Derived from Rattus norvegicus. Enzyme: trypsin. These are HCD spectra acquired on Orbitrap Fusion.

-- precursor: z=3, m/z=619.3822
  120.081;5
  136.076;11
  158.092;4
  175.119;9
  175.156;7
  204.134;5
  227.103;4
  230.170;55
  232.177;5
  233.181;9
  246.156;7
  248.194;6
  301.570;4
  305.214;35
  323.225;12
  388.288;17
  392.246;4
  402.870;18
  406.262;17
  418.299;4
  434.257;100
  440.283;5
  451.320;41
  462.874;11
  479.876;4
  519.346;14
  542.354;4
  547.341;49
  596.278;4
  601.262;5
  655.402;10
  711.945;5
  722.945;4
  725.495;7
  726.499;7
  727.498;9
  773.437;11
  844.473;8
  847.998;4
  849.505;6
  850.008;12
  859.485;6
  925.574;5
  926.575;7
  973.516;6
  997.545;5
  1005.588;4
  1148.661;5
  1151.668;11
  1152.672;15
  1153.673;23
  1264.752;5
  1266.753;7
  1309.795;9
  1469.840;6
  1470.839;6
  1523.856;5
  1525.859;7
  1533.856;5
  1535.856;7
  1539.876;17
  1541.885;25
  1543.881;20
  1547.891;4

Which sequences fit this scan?
  [TMTpro]-ELPEAEK[TMTpro]K[TMTpro] (confident, 99%)

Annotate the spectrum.
305.214	tag ion
406.262	a1
434.257	b1
451.320	y1
519.346	a2
542.354	y4^2+
547.341	b2
655.402	y6^2+
711.945	y7^2+
773.437	b4
844.473	b5
859.485	int PEAEK[TMTpro]
973.516	b6
1309.795	y6